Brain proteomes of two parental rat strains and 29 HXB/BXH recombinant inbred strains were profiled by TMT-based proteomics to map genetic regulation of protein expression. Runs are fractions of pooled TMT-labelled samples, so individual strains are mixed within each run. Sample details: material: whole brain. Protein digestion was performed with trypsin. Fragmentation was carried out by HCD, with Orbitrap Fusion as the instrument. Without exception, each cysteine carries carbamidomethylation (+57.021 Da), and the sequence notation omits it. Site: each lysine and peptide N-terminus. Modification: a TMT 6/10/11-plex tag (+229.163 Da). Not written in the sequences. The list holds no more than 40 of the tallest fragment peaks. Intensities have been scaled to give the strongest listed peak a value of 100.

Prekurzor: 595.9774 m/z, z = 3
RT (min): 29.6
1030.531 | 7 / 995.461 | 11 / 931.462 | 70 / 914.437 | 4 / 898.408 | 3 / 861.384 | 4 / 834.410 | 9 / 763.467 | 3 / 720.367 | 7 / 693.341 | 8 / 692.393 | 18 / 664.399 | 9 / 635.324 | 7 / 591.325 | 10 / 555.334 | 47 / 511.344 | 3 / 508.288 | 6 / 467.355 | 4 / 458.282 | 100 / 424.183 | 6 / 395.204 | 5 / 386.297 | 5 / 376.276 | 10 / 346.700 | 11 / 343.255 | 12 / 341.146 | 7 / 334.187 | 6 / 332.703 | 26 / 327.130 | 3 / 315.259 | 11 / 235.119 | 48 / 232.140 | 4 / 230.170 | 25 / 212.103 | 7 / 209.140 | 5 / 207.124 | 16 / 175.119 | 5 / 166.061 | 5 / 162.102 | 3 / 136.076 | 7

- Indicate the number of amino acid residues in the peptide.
  Residues: 13.

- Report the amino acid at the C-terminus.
  Arginine (R)

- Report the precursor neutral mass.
  A neutral mass of 1784.910 Da follows from (m/z − 1.00728) × 3.

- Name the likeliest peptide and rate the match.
  * IDPHVPNEM[Oxidation]LYGR (99%)

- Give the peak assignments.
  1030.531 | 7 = y9-CH4SO / 995.461 | 11 = y8 / 931.462 | 70 = y8-CH4SO / 914.437 | 4 = unassigned / 898.408 | 3 = y7 / 861.384 | 4 = unassigned / 834.410 | 9 = y7-CH4SO / 763.467 | 3 = unassigned / 720.367 | 7 = y6-CH4SO / 693.341 | 8 = unassigned / 692.393 | 18 = b4 / 664.399 | 9 = a4 / 635.324 | 7 = unassigned / 591.325 | 10 = y5-CH4SO / 555.334 | 47 = b3 / 511.344 | 3 = unassigned / 508.288 | 6 = y4 / 467.355 | 4 = unassigned / 458.282 | 100 = b2 / 424.183 | 6 = unassigned / 395.204 | 5 = y3 / 386.297 | 5 = unassigned / 376.276 | 10 = unassigned / 346.700 | 11 = b4++ / 343.255 | 12 = b1 / 341.146 | 7 = int(PNE) / 334.187 | 6 = int(PHV) / 332.703 | 26 = unassigned / 327.130 | 3 = unassigned / 315.259 | 11 = a1 / 235.119 | 48 = int(PH) / 232.140 | 4 = y2 / 230.170 | 25 = intact tag / 212.103 | 7 = int(PN) / 209.140 | 5 = unassigned / 207.124 | 16 = int(PH-CO) / 175.119 | 5 = y1 / 166.061 | 5 = unassigned / 162.102 | 3 = unassigned / 136.076 | 7 = Imm-Y

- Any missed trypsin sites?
  No missed cleavages.

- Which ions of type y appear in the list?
  y1, y2, y3, y4, y7 and y8.

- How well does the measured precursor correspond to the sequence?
  The theoretical m/z is 595.9767, which gives an error of +1.2 ppm.